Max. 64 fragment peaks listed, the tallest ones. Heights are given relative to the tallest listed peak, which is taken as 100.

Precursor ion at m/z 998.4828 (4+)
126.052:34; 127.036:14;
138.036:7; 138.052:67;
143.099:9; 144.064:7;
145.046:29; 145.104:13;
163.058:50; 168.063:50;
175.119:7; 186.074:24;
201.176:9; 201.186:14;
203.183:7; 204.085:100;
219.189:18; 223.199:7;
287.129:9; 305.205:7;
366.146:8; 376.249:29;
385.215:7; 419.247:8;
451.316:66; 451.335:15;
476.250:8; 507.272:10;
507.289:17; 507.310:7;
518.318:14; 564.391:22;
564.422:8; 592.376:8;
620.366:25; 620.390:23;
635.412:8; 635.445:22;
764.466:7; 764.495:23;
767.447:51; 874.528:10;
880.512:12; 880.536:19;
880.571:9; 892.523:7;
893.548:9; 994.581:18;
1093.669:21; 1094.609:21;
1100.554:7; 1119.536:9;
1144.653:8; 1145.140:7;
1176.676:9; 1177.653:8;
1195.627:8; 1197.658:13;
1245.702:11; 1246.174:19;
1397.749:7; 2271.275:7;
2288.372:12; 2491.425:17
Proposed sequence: (itraq8)-AMLFINVTSDGAEALK(itraq8) plus an N-glycan near 1703 Da; its composition is open
Confidence in the match: 90%
Neutral mass: 3989.902 Da
Assignments:
144.064  ox HexNAc fragment
168.063  ox HexNAc-2H2O
186.074  ox HexNAc-H2O
204.085  ox HexNAc
366.146  ox HexHexNAc
376.249  b1
451.316  y1
507.289  b2
592.376  a3
620.366  b3
635.445  y3
764.495  y4
767.447  b4
874.528  y6-18
880.536  b5
892.523  y6
994.581  b6
1094.609  y8
1144.653  Y0^2
1176.676  b8-18
1177.653  b8-17
1195.627  y9
1246.174  Y1^2

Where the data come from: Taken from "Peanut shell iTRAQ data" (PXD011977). Organism of origin: Arachis hypogaea. Experimental condition: run type: fraction series; material: shell; extract: high-pH reversed-phase peptide fraction; itraq channels: mixed treatment conditions. Peptides were generated by digestion with trypsin. Analysis was carried out on TripleTOF 5600.